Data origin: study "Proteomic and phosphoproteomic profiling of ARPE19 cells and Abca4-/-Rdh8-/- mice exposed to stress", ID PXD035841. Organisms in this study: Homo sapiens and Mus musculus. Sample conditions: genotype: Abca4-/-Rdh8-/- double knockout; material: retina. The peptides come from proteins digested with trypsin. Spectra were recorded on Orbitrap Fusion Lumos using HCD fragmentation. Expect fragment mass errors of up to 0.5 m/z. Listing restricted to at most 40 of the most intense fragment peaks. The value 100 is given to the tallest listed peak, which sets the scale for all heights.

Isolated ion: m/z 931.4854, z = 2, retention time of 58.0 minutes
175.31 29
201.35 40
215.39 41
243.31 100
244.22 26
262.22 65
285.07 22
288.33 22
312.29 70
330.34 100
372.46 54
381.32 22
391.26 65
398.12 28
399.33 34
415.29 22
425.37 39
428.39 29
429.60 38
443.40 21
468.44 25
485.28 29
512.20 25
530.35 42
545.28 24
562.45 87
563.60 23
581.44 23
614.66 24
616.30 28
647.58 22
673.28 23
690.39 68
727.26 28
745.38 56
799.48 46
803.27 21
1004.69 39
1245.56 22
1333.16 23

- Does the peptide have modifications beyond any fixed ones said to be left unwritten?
  Yes, the peptide is modified: carbamylation on K13.

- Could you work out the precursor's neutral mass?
  Taking the proton mass 1.00728 off the m/z and then multiplying by 2 gives 1860.956 Da.

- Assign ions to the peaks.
  y1+ at 175.31 | a2+ at 215.39 | b2+ at 243.31 | y2+ at 262.22 | b3-H2O+ at 312.29 | b3+ at 330.34 | y3+ at 391.26 | a4+ at 415.29 | b4-H2O+ at 425.37 | b4+ at 443.40 | b5-H2O+ at 512.20 | b5+ at 530.35 | y4-NH3+ at 545.28 | y4+ at 562.45 | y4+ isotope at 563.60 | y10-H2O++ at 614.66 | y5-NH3+ at 673.28 | y5+ at 690.39 | b7+ at 745.38 | y6+ at 803.27 | y8+ at 1004.69 | y10+ at 1245.56

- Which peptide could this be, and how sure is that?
  IESLSSQLSNLQK(carb)ESR
How sure: 90%
Alternatives: n/a

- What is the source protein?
  Lamin-B1 (LMNB1, P20700, Homo sapiens), residues 300 to 315; the same sequence is also encoded elsewhere (other genes: 1).

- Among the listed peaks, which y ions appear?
  y1, y2, y3, y4, y5, y6, y8 and y10.

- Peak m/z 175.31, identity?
  m/z 175.31 is identified as y1+, representing the last residue (R), charge 1+.